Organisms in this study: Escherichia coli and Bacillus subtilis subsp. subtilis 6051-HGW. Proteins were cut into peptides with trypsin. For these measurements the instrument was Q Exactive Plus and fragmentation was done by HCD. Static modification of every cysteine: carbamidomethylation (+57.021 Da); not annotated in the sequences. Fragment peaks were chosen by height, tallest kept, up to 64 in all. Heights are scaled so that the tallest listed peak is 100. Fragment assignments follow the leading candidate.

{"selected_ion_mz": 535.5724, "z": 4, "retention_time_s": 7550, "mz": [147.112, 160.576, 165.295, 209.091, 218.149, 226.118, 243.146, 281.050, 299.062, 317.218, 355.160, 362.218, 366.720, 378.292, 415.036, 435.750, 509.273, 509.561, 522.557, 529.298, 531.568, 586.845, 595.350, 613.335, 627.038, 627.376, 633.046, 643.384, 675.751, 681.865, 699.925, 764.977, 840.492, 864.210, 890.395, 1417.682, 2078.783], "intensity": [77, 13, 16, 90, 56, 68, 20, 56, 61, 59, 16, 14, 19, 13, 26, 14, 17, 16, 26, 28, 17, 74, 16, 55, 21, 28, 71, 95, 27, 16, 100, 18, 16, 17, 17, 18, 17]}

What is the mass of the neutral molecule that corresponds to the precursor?
The m/z less the proton mass (1.00728), all multiplied by 4, is 2138.260 Da.

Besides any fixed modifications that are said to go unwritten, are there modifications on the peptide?
No, none to report.

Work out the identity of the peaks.
147.11 -> y1; 218.15 -> y2; 317.22 -> y3; 529.30 -> y5; 586.85 -> y10 2+; 643.38 -> y11 2+; 699.93 -> y12 2+; 633.05 -> y17 3+; 675.75 -> y18 3+; 243.15 -> b2; 613.34 -> b6; 226.12 -> b2-NH3; 355.16 -> b3-NH3; 362.22 -> b7-H2O 2+

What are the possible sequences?
NKEGALKLINFLLRPDVAK (0.99)